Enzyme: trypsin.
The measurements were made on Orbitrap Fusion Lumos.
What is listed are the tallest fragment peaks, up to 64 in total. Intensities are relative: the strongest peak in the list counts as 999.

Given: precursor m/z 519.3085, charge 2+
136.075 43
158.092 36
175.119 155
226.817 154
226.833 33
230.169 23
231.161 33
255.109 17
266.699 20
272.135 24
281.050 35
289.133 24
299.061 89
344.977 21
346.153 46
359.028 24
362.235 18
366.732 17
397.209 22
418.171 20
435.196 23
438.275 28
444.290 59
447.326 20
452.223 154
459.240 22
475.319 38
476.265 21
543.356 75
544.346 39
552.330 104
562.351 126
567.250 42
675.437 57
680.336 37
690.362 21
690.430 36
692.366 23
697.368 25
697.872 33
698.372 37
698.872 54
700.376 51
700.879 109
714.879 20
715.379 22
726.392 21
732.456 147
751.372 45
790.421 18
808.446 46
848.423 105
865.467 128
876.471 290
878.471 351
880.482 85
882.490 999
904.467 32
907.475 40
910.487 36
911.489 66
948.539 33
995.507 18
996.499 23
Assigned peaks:
  175.12 y1 +R
  476.27 y4 +LGM
  362.24 b1 +[+304.2071]-G
  475.32 b2 +L
  562.35 b3 +S
  675.44 b4 +L
  732.46 b5 +G
  158.09 y1-NH3
  289.13 y2-NH3
  346.15 y3-NH3
  459.24 y4-NH3
  544.35 b3-H2O
  447.33 a2
Sequence: [+304.2071]-GLSLGMR
Probability: 99%
Alternative assignments: none in contention
PTMs: a TMTpro tag on the N-terminus; Elemental formula: C38[13C]7H81N11[15N]2O12S; Precursor mass error: +0.1 ppm; Intensity explained: 16%; Measured neutral mass: 1036.602 Da; Stretches of unproven order: none
Another precursor seems to contribute: [+304.2071]-RVFPAIDYNR [z=3] - y3 452.22, y4 567.25, y5 680.34, y6 751.37, y7 848.42